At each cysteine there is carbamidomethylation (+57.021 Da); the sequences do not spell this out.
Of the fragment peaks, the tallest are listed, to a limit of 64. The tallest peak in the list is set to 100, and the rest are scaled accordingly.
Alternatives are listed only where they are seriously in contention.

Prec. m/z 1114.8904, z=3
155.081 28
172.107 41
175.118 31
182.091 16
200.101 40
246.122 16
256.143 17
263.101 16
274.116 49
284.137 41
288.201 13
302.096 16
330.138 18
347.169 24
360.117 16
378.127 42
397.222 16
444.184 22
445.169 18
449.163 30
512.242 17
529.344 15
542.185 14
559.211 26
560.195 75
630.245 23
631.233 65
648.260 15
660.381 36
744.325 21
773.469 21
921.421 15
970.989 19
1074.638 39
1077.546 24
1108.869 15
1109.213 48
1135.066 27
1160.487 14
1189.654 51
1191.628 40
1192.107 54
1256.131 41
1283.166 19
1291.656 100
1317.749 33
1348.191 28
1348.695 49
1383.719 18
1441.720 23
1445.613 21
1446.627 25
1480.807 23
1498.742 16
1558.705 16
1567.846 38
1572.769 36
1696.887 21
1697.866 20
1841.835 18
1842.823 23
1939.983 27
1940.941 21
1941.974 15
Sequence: QAFDDAIAELDTLNEESYKDSTLIMQLLR
Reliability: 99%
Modified residues: none
Formula: C145H232N36O52S
Share of listed intensity explained: 69%
Bond coverage: 21 of 28
Order not fixed by the main ion series: Q1-A2, T12-L13, N14-E15, S21-L23, Q26-L27
Ions assigned:
  1291.656 y22++
  560.195 b5-NH3
  631.233 b6-NH3
  1189.654 y10
  1348.695 y23++ isotope
  1109.213 p-NH3+++
  378.127 int FDD
  1256.131 y21++
  172.107 a2
  1191.628 y20++
  200.101 b2
  1074.638 y9
  1567.846 y13
  660.381 y5
  1317.749 y11
  175.118 y1
  449.163 int AFDD
  1348.191 y23++
  1135.066 y19++
  1939.983 y16
  559.211 b5-H2O
  1077.546 y18++
  347.169 b3
  1480.807 y12
  630.245 b6-H2O
  444.184 b4-H2O
  1696.887 y14
  773.469 y6
  744.325 b7-NH3
  445.169 b4-NH3
  1383.719 y24++
  302.096 int DDA
  182.091 b2-H2O
  263.101 int FD
  1498.742 y26++
  529.344 y4
  648.260 b6
  1108.869 p-H2O+++
  288.201 y2

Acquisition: The proteins underwent trypsin digestion. Tandem mass spectra were obtained on Q Exactive.